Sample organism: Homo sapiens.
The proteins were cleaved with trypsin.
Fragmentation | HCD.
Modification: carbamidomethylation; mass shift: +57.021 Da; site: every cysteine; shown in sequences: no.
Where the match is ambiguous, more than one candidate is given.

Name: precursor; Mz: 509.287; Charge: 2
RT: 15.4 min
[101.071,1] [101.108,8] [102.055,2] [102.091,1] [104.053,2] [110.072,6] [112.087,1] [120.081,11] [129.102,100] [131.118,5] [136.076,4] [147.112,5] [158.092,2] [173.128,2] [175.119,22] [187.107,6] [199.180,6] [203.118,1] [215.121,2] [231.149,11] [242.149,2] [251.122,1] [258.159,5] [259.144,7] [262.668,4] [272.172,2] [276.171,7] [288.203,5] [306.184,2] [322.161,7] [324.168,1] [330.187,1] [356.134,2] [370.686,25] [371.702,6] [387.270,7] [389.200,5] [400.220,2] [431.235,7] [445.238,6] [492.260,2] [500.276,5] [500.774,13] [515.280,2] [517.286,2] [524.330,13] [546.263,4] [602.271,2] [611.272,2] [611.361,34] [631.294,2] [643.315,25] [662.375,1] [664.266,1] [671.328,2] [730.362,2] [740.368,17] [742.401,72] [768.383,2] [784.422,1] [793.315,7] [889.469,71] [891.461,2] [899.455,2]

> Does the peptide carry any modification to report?
No reportable modification.

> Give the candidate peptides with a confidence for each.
{"KFMSHVIR": "99%"}

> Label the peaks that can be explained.
y6 = 742.401; y7 = 889.469; y5 = 611.361; y1 = 175.119; parent-17(2+) = 500.774; y4 = 524.330; Imm-F = 120.081; a1 = 101.108; b2 = 276.171; y3 = 387.270; b2-17 = 259.144; Imm-H = 110.072; y7(2+) = 445.238; y6(2+) = 371.702; b3-18 = 389.200; parent-18(2+) = 500.276; b2-18 = 258.159; y2 = 288.203; y4(2+) = 262.668; b6 = 730.362; Imm-M = 104.053; y5(2+) = 306.184; y1-17 = 158.092; b5 = 631.294; int(SHV) = 324.168; Imm-R-17 = 112.087

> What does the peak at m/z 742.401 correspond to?
The peak at m/z 742.401 is assigned to y6, which represents the last 6 residues (MSHVIR), charge 1+.

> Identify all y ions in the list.
y1, y2, y3, y4, y5, y6 and y7.